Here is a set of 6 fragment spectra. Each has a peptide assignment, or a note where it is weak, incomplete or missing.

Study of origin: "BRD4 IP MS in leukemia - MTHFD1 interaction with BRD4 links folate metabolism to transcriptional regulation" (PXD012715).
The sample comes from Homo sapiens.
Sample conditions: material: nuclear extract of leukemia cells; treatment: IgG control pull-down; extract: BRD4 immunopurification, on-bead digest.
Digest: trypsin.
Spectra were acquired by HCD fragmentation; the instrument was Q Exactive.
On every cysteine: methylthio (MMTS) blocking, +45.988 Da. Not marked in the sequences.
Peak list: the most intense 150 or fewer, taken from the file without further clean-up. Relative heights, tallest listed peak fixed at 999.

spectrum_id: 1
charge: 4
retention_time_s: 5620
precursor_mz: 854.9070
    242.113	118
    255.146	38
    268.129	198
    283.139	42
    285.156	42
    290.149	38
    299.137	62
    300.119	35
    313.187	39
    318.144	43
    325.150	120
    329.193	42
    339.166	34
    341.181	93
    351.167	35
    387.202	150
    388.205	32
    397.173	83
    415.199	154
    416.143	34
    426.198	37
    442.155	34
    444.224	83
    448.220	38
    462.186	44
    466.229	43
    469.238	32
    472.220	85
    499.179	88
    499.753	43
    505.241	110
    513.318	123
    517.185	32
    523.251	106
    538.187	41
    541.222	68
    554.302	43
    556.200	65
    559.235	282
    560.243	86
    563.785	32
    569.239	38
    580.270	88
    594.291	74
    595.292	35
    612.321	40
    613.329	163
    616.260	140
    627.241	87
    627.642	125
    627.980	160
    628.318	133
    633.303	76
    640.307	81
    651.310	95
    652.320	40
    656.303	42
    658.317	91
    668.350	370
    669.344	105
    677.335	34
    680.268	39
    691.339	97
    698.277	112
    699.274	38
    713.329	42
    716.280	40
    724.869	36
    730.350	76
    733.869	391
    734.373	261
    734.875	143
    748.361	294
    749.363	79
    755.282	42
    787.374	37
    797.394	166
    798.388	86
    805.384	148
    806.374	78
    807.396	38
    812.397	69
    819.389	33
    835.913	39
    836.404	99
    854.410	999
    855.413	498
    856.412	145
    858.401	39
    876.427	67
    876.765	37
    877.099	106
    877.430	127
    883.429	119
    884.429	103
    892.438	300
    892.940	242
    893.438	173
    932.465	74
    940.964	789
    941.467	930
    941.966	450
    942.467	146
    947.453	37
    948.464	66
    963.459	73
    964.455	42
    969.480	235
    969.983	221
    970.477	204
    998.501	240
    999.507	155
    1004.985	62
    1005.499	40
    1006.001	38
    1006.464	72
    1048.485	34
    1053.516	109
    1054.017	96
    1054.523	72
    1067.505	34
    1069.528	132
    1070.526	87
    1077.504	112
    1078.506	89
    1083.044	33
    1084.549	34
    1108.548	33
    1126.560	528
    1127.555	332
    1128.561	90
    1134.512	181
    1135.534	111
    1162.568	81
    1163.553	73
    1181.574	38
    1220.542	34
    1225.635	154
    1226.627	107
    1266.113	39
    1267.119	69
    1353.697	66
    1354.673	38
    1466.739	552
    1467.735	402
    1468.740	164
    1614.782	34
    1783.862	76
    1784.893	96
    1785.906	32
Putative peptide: GLTGEPGMRGLP(ox)GAVGEP(ox)GAKGAM(ox)GP(ox)AGP(ox)DGHQGPR, probability 25%; something unlisted, probability 75%
Peak assignments:
* 1466.74 = b16
* 1467.74 = b16+i
* 733.87 = b16(2+)
* 748.36 = y7-18
* 734.37 = b16(2+)+i
* 1468.74 = b16+2i
* 734.88 = b16(2+)+2i
* 1069.53 = b11
* 883.43 = b19(2+)
* 698.28 = y14(2+)
* 651.31 = y6
* 580.27 = y12-18(2+)
* 1070.53 = b11+i
* 749.36 = y7-18+i
* 594.29 = y5
* 329.19 = b4
* 652.32 = y6+i
* 612.32 = b7
* 255.15 = y2-17
* 724.87 = b16-18(2+)
* 595.29 = y5+i
* 1614.78 = y34-18(2+)

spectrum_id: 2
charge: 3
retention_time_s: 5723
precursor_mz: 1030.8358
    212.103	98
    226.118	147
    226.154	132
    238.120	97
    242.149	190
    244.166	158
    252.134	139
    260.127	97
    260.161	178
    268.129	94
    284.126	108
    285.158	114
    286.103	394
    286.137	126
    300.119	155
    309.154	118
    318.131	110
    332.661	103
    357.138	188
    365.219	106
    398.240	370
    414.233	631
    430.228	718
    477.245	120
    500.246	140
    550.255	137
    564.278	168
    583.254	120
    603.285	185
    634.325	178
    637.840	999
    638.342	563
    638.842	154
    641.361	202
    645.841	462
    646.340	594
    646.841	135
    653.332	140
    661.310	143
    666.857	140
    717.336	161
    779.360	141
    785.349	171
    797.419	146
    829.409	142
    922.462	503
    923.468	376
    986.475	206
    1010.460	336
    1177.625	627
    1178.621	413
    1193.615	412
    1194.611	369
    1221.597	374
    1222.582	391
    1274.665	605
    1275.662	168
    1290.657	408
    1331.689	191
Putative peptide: GLP(ox)GP(ox)EGPKGEP(ox)GIMGPFGM(ox)PGTSIP(ox)GPPGPK, probability 10%; GLP(ox)GP(ox)EGPKGEP(ox)GIMGPFGM(ox)P(ox)GTSIPGPPGPK, probability 10%; GLP(ox)GP(ox)EGPKGEP(ox)GIMGPFGM(ox)PGTSIPGPP(ox)GPK, probability 5%; something unlisted, probability 75%
Positional isomers that this scan does not fully resolve.
Peak assignments under the best match:
* 922.46 = b10
* 1222.58 = b13+i
* 923.47 = b10+i
* 1221.60 = b13
* 398.24 = y4
* 634.33 = y13(2+)
* 244.17 = y2
* 226.15 = y2-18

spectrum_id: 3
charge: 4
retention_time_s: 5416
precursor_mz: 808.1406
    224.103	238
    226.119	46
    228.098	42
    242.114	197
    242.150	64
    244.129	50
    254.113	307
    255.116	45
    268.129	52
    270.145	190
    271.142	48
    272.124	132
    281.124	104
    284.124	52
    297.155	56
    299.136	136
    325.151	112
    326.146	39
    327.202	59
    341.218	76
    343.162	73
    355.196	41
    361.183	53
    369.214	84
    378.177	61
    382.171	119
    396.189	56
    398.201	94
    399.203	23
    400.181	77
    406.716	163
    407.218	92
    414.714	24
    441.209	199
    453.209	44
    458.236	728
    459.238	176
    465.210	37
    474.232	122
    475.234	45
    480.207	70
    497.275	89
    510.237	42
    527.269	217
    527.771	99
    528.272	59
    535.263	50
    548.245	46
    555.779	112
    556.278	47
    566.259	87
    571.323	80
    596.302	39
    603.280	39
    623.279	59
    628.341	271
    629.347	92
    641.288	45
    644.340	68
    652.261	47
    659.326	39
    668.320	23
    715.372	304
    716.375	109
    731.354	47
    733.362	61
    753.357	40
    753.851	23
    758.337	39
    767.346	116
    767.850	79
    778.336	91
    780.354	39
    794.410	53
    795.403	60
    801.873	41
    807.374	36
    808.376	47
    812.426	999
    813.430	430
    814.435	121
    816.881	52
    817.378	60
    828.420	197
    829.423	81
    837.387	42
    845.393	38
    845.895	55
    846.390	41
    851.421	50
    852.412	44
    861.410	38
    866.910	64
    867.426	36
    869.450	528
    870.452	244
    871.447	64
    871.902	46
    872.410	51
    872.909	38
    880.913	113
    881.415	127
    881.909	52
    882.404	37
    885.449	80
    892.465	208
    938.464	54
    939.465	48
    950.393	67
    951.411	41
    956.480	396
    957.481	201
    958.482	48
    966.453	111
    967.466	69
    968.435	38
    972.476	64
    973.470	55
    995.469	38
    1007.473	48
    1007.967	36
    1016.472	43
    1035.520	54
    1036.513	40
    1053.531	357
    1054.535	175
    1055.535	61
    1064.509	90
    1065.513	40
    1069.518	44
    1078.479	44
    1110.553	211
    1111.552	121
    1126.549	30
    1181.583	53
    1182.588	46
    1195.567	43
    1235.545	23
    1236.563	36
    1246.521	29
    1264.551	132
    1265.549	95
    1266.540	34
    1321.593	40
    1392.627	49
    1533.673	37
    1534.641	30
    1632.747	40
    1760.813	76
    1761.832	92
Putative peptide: unassigned

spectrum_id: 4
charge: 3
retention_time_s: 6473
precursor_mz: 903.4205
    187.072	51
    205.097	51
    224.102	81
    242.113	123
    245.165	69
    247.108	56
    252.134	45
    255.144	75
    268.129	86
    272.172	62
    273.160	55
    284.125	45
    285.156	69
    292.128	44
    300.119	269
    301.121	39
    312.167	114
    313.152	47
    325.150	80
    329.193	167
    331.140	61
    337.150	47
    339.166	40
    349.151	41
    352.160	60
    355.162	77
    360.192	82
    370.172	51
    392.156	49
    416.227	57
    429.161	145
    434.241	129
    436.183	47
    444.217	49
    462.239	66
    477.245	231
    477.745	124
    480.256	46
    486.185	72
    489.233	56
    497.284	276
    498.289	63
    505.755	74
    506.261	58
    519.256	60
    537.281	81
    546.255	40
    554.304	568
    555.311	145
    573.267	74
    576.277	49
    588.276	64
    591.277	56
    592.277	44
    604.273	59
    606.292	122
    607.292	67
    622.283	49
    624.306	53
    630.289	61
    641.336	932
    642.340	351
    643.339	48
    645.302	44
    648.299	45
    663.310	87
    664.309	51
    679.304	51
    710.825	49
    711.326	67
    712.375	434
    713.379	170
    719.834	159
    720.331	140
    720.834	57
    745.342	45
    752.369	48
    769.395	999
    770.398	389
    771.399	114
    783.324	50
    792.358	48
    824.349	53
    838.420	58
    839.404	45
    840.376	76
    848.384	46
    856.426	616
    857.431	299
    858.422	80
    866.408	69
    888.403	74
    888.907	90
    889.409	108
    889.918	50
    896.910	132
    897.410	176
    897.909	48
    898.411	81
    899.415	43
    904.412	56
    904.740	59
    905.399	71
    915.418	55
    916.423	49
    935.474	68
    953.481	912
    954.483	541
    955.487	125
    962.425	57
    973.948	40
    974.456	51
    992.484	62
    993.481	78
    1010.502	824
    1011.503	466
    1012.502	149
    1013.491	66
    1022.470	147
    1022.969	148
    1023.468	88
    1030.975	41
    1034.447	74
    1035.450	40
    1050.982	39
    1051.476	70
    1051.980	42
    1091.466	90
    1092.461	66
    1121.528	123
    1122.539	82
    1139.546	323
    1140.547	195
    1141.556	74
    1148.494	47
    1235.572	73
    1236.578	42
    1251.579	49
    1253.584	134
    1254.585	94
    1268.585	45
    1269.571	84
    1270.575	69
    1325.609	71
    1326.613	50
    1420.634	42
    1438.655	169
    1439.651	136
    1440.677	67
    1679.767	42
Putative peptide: NIAEN(deam)TLVPGDRN(deam)EHLDAGNSEGQR, probability 15%; N(deam)IAENTLVPGDRN(deam)EHLDAGNSEGQR, probability 10%; something unlisted, probability 75%
Positional isomers that this scan does not fully resolve.
Peak assignments under the best match:
* 953.48 = b9
* 1010.50 = b10
* 856.43 = b8
* 954.48 = b9+i
* 1011.50 = b10+i
* 857.43 = b8+i
* 897.41 = p-18(3+)
* 1012.50 = b10+2i
* 955.49 = b9+2i
* 889.41 = b16(2+)+2i
* 888.91 = b16(2+)+i
* 360.19 = y3
* 858.42 = b8+2i
* 993.48 = b10-17
* 888.40 = b16(2+)
* 935.47 = b9-18
* 1013.49 = b10+3i
* 992.48 = b10-18
* 838.42 = b8-18
* 489.23 = y4
* 783.32 = y14-18(2+)
* 889.92 = b16(2+)+3i
* 576.28 = y5
* 792.36 = y14(2+)
* 337.15 = y6-17(2+)
* 839.40 = b8-17

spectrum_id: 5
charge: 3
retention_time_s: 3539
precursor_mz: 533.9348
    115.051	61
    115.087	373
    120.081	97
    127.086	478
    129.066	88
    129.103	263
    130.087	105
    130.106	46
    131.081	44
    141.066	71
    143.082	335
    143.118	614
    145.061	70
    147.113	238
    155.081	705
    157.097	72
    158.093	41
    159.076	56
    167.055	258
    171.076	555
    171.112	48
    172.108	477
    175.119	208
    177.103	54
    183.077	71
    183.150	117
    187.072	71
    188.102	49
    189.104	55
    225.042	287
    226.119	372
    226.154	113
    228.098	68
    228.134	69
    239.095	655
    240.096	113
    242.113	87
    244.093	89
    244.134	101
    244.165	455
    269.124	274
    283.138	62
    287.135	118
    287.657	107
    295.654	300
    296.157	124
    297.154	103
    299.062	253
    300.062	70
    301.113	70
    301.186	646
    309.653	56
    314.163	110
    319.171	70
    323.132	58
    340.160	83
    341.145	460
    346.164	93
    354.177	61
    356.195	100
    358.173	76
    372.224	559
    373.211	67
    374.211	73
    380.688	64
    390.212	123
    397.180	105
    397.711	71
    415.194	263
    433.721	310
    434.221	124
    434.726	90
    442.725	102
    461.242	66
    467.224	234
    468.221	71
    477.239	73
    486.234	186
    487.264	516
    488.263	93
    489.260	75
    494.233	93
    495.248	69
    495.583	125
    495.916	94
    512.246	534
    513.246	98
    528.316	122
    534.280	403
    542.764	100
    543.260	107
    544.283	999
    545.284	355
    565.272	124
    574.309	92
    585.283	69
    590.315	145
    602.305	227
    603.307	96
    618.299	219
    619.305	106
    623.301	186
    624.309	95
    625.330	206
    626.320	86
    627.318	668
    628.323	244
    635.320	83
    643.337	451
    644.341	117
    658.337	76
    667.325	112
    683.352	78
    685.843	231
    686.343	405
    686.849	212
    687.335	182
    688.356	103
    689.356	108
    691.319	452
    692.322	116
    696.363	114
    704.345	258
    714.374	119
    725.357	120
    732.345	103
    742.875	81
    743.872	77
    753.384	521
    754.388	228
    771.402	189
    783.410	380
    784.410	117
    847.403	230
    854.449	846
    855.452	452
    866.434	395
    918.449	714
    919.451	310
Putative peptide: GGP(ox)GSRGFPGADGVAGPK, probability 55%; GGPGSRGFP(ox)GADGVAGPK, probability 10%; something unlisted, probability 35%
Positional isomers that this scan does not fully resolve.
Peak assignments under the best match:
* 301.19 = y3
* 372.22 = y4
* 753.38 = y9-18
* 244.17 = y2
* 643.34 = y7
* 415.19 = b9(2+)
* 129.10 = y1-18
* 704.35 = a8
* 147.11 = y1
* 754.39 = y9-18+i
* 625.33 = y7-18
* 771.40 = y9
* 528.32 = y6
* 714.37 = y8
* 644.34 = y7+i
* 696.36 = y8-18
* 226.15 = y2-18
* 130.09 = y1-17
* 732.35 = b8
* 120.08 = imm. F
* 495.92 = y16(3+)
* 626.32 = y7-17
* 658.34 = y14(2+)
* 585.28 = b7
* 228.10 = b3
* 115.05 = b2
* 130.11 = y1-18+i

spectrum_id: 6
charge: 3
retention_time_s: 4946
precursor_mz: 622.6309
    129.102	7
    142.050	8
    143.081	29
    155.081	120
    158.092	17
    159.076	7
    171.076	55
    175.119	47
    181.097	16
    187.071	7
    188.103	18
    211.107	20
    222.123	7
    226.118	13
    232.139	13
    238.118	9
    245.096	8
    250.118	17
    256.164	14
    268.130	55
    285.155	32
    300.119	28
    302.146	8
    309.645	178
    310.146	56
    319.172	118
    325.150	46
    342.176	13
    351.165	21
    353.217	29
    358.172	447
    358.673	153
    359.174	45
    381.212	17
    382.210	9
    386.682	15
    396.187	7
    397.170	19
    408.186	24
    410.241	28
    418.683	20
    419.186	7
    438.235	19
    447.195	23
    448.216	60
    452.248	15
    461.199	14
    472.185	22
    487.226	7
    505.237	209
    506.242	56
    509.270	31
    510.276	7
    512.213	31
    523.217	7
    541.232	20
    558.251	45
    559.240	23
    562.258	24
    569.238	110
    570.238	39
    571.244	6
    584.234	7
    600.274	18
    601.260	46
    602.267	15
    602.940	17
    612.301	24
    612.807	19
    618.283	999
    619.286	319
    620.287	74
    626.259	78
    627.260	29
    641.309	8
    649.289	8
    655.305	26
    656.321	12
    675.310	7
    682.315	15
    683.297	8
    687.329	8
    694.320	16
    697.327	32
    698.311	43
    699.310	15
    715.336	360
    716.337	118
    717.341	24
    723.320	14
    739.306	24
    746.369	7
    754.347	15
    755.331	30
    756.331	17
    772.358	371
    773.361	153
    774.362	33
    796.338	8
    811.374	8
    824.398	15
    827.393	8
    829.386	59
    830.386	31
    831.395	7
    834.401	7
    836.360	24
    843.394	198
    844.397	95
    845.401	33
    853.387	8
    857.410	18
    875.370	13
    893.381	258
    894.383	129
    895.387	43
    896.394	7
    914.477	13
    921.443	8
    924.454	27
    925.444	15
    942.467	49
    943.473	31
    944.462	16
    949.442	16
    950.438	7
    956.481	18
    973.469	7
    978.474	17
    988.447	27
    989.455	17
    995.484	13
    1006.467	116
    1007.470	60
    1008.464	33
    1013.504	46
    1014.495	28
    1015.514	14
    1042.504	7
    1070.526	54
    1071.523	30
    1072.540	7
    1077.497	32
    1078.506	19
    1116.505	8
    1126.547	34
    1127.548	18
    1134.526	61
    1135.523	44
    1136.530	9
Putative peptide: GPAPPFPEENIASNDGPR isolated at M+1, probability 65%; something unlisted, probability 35%
Peak assignments:
* 155.08 = b2
* 829.39 = y8
* 175.12 = y1
* 601.26 = y11(2+)
* 558.25 = y5
* 698.31 = y7-18
* 830.39 = y8+i
* 541.23 = y5-17
* 158.09 = y1-17
* 925.44 = y9-18
* 699.31 = y7-18+i
* 723.32 = y13(2+)
* 226.12 = b3
* 811.37 = y8-18
* 831.40 = y8+2i